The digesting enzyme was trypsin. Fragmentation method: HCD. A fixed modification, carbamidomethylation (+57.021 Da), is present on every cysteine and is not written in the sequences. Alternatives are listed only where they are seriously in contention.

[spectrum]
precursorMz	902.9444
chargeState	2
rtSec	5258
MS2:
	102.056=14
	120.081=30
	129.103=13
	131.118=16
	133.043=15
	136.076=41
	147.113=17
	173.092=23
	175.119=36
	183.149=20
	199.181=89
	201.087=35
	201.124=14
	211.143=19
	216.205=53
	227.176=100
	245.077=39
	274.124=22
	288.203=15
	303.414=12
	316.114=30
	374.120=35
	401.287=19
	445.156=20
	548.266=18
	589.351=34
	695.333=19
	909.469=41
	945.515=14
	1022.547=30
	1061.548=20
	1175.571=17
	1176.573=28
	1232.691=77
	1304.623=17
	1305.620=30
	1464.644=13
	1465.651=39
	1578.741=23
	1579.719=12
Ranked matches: {"ILLCEDDEN(+0.98)LGMLLR": "60%"}
Ions assigned:
- 102.06: imm E
- 133.04: imm C(cam)
- 175.12: y1
- 199.18: a2
- 227.18: b2
- 288.20: y2
- 401.29: y3
- 589.35: y5
- 1061.55: y9
- 1176.57: y10
- 1305.62: y11
- 1465.65: y12
- 1578.74: y13